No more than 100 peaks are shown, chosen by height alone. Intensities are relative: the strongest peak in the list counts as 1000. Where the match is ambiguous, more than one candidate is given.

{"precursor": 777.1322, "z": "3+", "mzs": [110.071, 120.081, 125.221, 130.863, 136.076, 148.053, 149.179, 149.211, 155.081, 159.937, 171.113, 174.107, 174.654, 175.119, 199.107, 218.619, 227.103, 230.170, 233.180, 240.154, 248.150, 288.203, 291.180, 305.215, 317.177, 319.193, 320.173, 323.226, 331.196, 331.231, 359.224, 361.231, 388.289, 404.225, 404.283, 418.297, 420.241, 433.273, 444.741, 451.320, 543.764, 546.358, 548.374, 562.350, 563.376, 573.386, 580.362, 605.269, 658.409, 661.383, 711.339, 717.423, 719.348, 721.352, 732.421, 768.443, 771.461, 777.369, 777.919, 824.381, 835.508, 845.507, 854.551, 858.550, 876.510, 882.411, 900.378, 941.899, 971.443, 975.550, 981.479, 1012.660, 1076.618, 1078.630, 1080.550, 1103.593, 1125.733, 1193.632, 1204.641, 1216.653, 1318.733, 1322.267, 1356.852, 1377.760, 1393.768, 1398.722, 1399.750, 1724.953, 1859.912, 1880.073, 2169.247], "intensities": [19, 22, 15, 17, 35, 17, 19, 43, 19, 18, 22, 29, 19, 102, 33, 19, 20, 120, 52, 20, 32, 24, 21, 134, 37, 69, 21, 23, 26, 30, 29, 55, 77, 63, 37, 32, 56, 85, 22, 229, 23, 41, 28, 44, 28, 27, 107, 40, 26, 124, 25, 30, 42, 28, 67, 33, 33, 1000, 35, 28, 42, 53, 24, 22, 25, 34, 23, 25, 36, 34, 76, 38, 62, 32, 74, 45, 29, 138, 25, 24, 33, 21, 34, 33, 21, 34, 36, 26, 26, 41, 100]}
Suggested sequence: (+304.21)-QLDAIEETIK(+304.21)EK(+304.21) [confident, 99%]
Formula: C85[13C]21H180N18[15N]6O32
Calculated monoisotopic mass: 2328.3722 Da
Precursor error: +1.1 ppm
Share of listed intensity explained: 23%
Bonds covered: 10 of 11
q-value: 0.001
Protein match: Utrophin (Utrn, E9Q6R7)
Location: 806-817
Precursor neutral mass: 2328.375 Da
Order taken from the database: none
Peak labels: intact tag at 305.215; b1 at 433.273; y1 at 451.320; b2 at 546.358; y2-H2O at 562.350; y4²⁺ at 563.376; y2 at 580.362; b3 at 661.383; b4 at 732.421; precursor-NH3³⁺ at 771.461; b5 at 845.507; y3 at 1012.660; b7 at 1103.593; b8 at 1204.641; y11-NH3 at 1880.073

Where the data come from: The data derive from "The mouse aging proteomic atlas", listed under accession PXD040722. The specimen is from Mus musculus. enzyme=trypsin. Note that the instrument was Orbitrap Fusion Lumos.